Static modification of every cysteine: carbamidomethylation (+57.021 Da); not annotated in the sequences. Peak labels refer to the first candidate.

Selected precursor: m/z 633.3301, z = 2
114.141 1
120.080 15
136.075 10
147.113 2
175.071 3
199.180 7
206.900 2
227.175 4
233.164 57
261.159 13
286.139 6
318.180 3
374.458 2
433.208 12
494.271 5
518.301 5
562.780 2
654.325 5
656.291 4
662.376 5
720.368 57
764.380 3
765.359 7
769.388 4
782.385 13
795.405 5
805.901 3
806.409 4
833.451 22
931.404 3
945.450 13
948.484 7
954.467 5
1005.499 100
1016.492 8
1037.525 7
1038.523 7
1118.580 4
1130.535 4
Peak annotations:
- 120.08: imm(F)
- 136.08: imm(Y)
- 233.16: a2
- 261.16: b2
- 286.14: int. IGD
- 318.18: b3
- 433.21: b4
- 494.27: y4
- 720.37: y6
- 833.45: y7
- 948.48: y8
- 1005.50: y9
- 1118.58: y10
Match: FIGDLPEGVYR - confident
Chemical formula: C59H88N14O17; Matched intensity: 71%; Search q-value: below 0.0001; Source protein: ATP-dependent DNA helicase UvrD1 (pcrA, A0A0D8FX22); Residues: 627-637; Species: Ferrimicrobium acidiphilum; Order taken from the database: P6-E7, G8-R11

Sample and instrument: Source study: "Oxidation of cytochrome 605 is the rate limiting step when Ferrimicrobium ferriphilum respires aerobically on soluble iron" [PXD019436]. The sample was prepared from Ferrimicrobium acidiphilum DSM 19497. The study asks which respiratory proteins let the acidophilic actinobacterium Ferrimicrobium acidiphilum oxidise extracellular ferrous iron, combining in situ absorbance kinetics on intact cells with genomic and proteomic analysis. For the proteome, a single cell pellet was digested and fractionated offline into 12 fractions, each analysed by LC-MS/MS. Sample details: strain: DSM 19497; material: cells. Peptides were generated by digestion with trypsin. Fragment spectra were generated by HCD and measured on Orbitrap Fusion.